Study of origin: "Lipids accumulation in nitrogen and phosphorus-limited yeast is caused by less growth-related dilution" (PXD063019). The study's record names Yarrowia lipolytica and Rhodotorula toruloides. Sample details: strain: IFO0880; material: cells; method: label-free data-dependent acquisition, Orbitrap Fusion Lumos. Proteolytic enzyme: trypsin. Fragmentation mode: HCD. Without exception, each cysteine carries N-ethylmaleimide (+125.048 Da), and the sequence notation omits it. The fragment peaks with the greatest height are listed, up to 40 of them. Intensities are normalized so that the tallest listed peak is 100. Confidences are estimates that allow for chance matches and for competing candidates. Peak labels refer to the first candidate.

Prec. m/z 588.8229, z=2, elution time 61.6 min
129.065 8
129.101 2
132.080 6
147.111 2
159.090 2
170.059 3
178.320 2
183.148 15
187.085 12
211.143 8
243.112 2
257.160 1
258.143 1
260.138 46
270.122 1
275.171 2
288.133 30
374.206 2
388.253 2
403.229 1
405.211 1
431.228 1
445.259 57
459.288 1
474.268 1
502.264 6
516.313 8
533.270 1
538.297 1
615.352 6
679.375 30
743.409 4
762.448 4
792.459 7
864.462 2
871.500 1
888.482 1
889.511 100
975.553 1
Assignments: 147.111: y1 +K, 275.171: y2 +Q, 388.253: y3 +I, 459.288: y4 +A, 516.313: y5 +G, 679.375: y6 +Y, 792.459: y7 +I, 889.511: y8 +P, 445.259: y8^2, 538.297: y9^2 +W, 288.133: b2 +TW, 129.101: y1-H2O, 257.160: y2-H2O, 258.143: y2-NH3, 270.122: b2-H2O, 260.138: a2, 129.065: internal-GA, 183.148: internal-PI-CO, 211.143: internal-PI, 374.206: internal-PIY, 405.211: internal-IYGA, 431.228: internal-PIYG, 502.264: internal-PIYGA, 615.352: internal-PIYGAI, 159.090: imm W
Peptide call: TWPIYGAIQK [secure]
Molecular formula: C57H85N13O14
Theoretical neutral mass: 1175.6339 Da
Precursor mass error: -2.2 ppm
Bond coverage: 9 of 9
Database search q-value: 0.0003
Residues whose order the peaks leave open: none